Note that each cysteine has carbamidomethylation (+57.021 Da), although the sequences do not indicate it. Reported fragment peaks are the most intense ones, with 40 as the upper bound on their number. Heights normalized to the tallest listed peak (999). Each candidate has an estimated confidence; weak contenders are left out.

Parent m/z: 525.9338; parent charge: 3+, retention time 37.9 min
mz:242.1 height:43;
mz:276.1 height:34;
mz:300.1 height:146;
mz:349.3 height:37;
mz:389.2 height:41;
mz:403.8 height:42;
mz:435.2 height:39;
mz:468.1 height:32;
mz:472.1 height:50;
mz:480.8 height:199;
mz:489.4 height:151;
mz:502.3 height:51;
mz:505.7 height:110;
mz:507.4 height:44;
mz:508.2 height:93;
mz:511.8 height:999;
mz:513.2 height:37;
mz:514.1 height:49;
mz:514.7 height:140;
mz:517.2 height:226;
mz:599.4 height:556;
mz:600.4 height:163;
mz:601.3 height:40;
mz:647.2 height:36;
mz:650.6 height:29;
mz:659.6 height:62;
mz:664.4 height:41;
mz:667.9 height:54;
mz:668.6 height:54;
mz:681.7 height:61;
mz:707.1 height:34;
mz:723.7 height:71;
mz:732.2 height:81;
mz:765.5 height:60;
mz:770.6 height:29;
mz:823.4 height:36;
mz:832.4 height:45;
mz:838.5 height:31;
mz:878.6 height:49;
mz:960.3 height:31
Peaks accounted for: 276.1 [y2 +EK]; 389.2 [y3 +L]; 502.3 [y4 +L]; 599.4 [y5 +P]; 300.1 [y5^2]; 770.6 [y6 +K[+43.0058]]; 667.9 [y10^2]; 732.2 [y11^2 +K]; 242.1 [b2 +LK]; 403.8 [b6^2]; 489.4 [b7^2 +K[+43.0058]]; 513.2 [b4-18]; 514.7 [y8-17^2 or y8-18^2]; 600.4 [y5 13C]
Shortlist: {"LKECCDK[+43.0058]PLLEK": "90%"}
PTMs: carbamylation on K7
Chemical formula: C66H114N18O22S2
Bond coverage: 7 of 11
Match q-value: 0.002
Protein's organism: Bos taurus
Neutral mass: 1574.780 Da
Order not shown by the fragments: E3-D6, E11-K12

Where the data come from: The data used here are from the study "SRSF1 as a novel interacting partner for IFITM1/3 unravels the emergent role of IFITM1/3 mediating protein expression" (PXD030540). The sample derives from Homo sapiens. Experimental condition: strain: SiHa; material: cell lysate streptavidin pull-down eluate; time: 48 h after transfection; extract: streptavidin affinity purification; silac mix: SBP-IFITM1 pull-down vs SBP-empty vector pull-down. Digestion protease: trypsin. These are CID spectra acquired on LTQ Orbitrap Elite. Fragment masses are of low resolution, good to about 0.5 m/z.